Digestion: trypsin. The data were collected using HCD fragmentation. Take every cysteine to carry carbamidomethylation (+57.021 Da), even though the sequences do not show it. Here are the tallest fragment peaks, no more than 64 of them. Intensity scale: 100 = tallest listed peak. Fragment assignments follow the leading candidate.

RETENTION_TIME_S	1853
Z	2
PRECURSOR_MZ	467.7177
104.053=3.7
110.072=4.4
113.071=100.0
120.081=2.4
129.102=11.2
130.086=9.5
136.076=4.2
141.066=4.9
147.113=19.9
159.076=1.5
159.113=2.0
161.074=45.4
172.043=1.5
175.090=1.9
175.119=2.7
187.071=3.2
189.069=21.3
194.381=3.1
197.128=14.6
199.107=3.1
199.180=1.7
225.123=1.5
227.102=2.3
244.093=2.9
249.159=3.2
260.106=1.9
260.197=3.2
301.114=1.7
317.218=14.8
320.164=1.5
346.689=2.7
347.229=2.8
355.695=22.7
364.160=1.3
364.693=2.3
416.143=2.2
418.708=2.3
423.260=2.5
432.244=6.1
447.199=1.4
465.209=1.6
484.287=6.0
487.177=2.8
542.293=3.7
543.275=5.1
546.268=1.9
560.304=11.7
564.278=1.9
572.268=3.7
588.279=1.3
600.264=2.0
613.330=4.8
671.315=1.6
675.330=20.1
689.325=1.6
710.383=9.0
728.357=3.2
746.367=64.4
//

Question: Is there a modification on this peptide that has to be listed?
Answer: No, there is none to report.

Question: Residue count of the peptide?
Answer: It contains 9 residues.

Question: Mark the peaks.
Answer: y1 +K (147.11), y2 +L (260.20), y3 +G (317.22), y4 +D (432.24), y5 +Q (560.30), y6 +D (675.33), y7 +A (746.37), b2 +GM (189.07), b3 +A (260.11), y1-H2O (129.10), y1-NH3 (130.09), y5-H2O (542.29), y5-NH3 (543.28), y7-H2O (728.36), a2 (161.07), internal AD-CO (159.08), internal AD (187.07), internal DQ (244.09), internal QDG (301.11), internal DQDG (416.14), imm M (104.05)

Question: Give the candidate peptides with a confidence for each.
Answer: {"GMADQDGLK": 0.99}

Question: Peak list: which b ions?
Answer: b2 and b3.